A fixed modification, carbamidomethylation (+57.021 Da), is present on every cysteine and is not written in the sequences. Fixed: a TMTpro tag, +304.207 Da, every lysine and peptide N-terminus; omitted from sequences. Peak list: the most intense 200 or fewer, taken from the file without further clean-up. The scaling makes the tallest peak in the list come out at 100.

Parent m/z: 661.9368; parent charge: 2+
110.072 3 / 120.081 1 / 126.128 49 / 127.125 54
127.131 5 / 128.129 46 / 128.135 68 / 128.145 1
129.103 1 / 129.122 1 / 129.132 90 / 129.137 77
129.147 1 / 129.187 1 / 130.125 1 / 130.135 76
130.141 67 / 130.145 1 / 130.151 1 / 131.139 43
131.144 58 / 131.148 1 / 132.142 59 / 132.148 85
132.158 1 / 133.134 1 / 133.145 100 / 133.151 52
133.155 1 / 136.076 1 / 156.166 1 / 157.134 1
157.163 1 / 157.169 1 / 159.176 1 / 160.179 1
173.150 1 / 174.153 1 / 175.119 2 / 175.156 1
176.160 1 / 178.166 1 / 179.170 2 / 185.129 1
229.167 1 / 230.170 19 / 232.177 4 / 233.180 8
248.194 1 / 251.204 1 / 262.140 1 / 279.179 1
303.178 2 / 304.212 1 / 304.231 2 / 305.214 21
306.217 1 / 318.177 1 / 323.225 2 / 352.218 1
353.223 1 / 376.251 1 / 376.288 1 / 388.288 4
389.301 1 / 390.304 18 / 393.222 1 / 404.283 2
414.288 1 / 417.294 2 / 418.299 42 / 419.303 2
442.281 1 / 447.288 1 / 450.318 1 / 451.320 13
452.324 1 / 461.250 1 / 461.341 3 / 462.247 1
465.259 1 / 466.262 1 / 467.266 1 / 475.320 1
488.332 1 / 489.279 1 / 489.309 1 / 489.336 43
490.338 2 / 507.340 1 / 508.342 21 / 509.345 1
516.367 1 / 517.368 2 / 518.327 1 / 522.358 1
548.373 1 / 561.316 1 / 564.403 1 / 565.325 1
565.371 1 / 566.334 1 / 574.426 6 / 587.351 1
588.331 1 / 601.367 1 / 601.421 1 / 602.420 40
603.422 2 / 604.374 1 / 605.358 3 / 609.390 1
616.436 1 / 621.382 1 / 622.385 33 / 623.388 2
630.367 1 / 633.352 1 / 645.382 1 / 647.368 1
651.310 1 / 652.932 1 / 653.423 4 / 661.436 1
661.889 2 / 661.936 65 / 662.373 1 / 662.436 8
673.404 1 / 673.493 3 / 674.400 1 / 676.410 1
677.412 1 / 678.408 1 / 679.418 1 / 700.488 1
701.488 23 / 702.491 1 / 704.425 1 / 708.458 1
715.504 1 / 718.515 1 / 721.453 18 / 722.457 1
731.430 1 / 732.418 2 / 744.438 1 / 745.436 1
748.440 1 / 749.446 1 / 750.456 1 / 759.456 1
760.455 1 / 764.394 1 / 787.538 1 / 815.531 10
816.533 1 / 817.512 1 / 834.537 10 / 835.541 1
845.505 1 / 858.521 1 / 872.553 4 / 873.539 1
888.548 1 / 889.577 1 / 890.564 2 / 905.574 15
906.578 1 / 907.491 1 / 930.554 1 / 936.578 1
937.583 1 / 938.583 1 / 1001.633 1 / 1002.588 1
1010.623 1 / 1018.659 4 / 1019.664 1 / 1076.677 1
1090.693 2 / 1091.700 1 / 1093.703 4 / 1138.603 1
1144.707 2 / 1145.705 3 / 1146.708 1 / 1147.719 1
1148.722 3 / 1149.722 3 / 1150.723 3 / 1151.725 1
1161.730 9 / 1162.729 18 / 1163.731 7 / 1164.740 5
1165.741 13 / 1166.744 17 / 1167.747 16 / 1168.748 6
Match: LALVNGK
Confidence: 0.99
Modifications: only the fixed ones
Chemical formula: C48[13C]14H109N11[15N]4O15
Mass error: +0.9 ppm
Share of listed intensity explained: 84%
Organism: Homo sapiens
Observed mass: 1321.859 Da
Stretches of unproven order: none
Peak identities:
y1 451.320
y2 508.342
y3 622.385
y4 721.453
y5 834.537
y6 905.574
b1 418.299
b2 489.336
b3 602.420
b4 701.488
b5 815.531
b6 872.553
y3-H2O 604.374
y3-NH3 605.358
y4-NH3 704.425
y5-NH3 817.512
y6-NH3 888.548
a1 390.304
a2 461.341
a3 574.426
a4 673.493
a5 787.538
prec-H2O^2 652.932
prec-NH3^2 653.423
prec^2 661.936
int AL-CO 157.134
int AL 185.129
tag ion 305.214
reporter ion 126.128
reporter ion 127.125
reporter ion 127.131
reporter ion 128.129
reporter ion 128.135
reporter ion 129.132
reporter ion 129.137
reporter ion 130.135
reporter ion 130.141
reporter ion 130.145
reporter ion 131.139
reporter ion 131.144
reporter ion 131.148
reporter ion 132.142
reporter ion 132.148
reporter ion 133.145
reporter ion 133.151
reporter ion 133.155
tag ion M+1 306.217
b1 M+1 419.303
y1 M+1 452.324
b2 M+1 490.338
y2 M+1 509.345
b3 M+1 603.422
y3 M+1 623.388
prec^2 M+1 662.436
b4 M+1 702.491
y4 M+1 722.457
b5 M+1 816.533
y5 M+1 835.541
y6 M+1 906.578

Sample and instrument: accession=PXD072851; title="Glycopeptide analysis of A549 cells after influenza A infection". Sample conditions: organism: Homo sapiens; influenza A virus; strain: A549; material: cells; fraction: F13. The protease here was trypsin. Precursors were fragmented using HCD.